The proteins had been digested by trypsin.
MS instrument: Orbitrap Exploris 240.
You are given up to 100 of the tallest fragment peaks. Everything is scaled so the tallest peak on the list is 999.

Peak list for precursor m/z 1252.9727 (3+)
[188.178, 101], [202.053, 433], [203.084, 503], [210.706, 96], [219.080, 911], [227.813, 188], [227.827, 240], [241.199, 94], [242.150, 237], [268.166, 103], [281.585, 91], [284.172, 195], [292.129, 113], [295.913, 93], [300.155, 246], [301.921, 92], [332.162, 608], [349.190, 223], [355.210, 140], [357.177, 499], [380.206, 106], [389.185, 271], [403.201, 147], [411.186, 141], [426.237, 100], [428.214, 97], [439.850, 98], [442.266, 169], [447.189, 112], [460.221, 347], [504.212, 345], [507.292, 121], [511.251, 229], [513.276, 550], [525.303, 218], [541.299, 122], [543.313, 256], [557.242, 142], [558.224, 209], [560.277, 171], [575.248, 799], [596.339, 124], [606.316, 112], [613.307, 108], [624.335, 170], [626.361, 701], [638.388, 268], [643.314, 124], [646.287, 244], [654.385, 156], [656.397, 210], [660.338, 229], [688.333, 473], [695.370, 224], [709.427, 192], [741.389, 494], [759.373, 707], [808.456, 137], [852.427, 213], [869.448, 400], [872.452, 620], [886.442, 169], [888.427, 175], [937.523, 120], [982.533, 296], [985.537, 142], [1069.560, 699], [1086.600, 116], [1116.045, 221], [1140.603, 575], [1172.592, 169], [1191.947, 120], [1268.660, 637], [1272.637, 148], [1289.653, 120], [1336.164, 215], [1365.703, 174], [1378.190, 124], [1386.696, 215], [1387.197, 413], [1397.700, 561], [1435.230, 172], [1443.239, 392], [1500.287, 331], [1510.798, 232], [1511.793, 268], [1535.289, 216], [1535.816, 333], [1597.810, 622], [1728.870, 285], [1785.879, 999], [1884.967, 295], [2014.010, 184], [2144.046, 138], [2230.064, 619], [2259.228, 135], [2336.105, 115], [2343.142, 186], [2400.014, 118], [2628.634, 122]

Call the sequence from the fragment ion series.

Given a precursor m/z of 1252.9727 and a charge of 3+, the neutral mass equals 3755.896 Da.

y ladder (C-terminus first), start = water + proton (19.018):
y2 284.172: +265.154 = a gap that could be H + K
y3 355.210: +71.038 = A
y5 513.276: +158.066 = a gap that could be A + S, or G + T
y6 626.361: +113.085 = L/I
y7 741.389: +115.028 = D
y8 869.448: +128.059 = Q
y9 982.533: +113.085 = L/I
y10 1069.560: +87.027 = S
y11 1140.603: +71.043 = A
y12 1268.660: +128.057 = Q
y13 1397.700: +129.040 = E
y14 1510.798: +113.098 = L/I
y15 1597.810: +87.012 = S
y16 1728.870: +131.060 = M
y17 1785.879: +57.009 = G
y18 1884.967: +99.088 = V
y19 2014.010: +129.043 = E
From the last y ion up to MH+: 1742.89 = unidentified residues

b ions read from the N-terminal end; the starting point is a proton (1.007):
b2 219.080: +218.073 = a gap that could be A + M(+15.99), or M + S
b3 332.162: +113.082 = L/I
b4 460.221: +128.059 = Q
b5 575.248: +115.027 = D
b6 688.333: +113.085 = L/I
b7 759.373: +71.040 = A
b8 872.452: +113.079 = L/I
b9 985.537: +113.085 = L/I
b10 1086.600: +101.063 = T

From b 1086.600, y 2014.010 and the neutral mass: 657.30 = unidentified residues

Putting the steps together: [218.073 Da]LQDLALLT[657.30 Da]EVGMSLEQASLQDL[158.066 Da]A[265.154 Da]. This is not a full sequence. Mass does not tell L from I, so L stands for either.

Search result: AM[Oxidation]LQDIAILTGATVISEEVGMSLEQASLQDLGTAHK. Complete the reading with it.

Gap 218.073 -> AM[Oxidation] (218.073)
Gap 657.30 -> GATVISE (657.333)
Gap 158.066 -> GT (158.069)
Gap 265.154 -> HK (265.154)
Total: 3755.896 Da calculated, 3755.896 Da from the precursor.

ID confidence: 99%
Assignments: 284.172 (y2) | 355.210 (y3) | 513.276 (y5) | 626.361 (y6) | 741.389 (y7) | 869.448 (y8) | 982.533 (y9) | 1069.560 (y10) | 1140.603 (y11) | 1268.660 (y12) | 1397.700 (y13) | 1510.798 (y14) | 1597.810 (y15) | 1728.870 (y16) | 1785.879 (y17) | 1884.967 (y18) | 2014.010 (y19) | 2230.064 (y21) | 2343.142 (y22) | 1336.164 (y26^2) | 1386.696 (y27^2) | 1443.239 (y28^2) | 1535.289 (y30^2) | 219.080 (b2) | 332.162 (b3) | 460.221 (b4) | 575.248 (b5) | 688.333 (b6) | 759.373 (b7) | 872.452 (b8) | 985.537 (b9) | 1086.600 (b10) | 852.427 (y8-17) | 1378.190 (y27-17^2) | 268.166 (b3-64) | 511.251 (b5-64) | 557.242 (b5-18) | 558.224 (b5-17) | 624.335 (b6-64) | 695.370 (b7-64) | 808.456 (b8-64) | 660.338 (a6) | 242.150 (int. LQ) | 300.155 (int. DIA) | 357.177 (int. LQD) | 389.185 (int. M[Oxidation]LQ) | 428.214 (int. QDIA) | 504.212 (int. M[Oxidation]LQD) | 1387.197 (y27^2 iso1) | 1511.793 (y14 iso1)